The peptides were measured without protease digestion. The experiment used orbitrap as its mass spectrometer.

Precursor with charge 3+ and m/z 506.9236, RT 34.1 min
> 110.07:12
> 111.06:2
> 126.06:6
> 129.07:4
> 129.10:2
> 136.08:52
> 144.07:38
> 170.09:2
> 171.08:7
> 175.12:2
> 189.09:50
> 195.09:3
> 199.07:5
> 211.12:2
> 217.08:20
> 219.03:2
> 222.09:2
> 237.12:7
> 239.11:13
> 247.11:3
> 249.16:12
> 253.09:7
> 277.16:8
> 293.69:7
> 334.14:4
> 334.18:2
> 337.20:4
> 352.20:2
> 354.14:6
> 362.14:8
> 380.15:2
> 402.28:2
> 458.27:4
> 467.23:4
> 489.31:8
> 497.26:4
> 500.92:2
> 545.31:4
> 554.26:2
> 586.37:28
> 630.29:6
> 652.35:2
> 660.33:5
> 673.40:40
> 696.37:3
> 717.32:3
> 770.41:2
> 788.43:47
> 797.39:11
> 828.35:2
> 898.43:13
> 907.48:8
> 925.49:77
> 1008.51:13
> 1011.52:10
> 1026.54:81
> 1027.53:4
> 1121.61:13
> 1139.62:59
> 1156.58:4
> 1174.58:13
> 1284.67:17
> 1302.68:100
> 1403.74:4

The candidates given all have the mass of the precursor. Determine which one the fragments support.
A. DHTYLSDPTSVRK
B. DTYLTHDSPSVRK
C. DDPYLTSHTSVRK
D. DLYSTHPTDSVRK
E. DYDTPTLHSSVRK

The peptide is DTYLTHDSPSVRK (B).

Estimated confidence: very strong
Marked peaks:
- 110.07: Imm-H
- 129.10: y1-H2O
- 136.08: Imm-Y
- 189.09: a2
- 199.07: b2-H2O
- 211.12: TH-CO internal
- 217.08: b2
- 239.11: TH internal
- 249.16: YL-CO internal
- 253.09: HD internal
- 277.16: YL internal
- 293.69: y5++
- 337.20: y6++
- 352.20: LTH internal
- 354.14: THD internal
- 362.14: b3-H2O
- 380.15: b3
- 402.28: y3
- 467.23: LTHD internal
- 489.31: y4
- 500.92: p-H2O+++
- 586.37: y5
- 673.40: y6
- 770.41: y7-H2O
- 788.43: y7
- 828.35: b7-H2O
- 907.48: y8-H2O
- 925.49: y8
- 1026.54: y9
- 1121.61: y10-H2O
- 1139.62: y10
- 1284.67: y11-H2O
- 1302.68: y11
- 1403.74: y12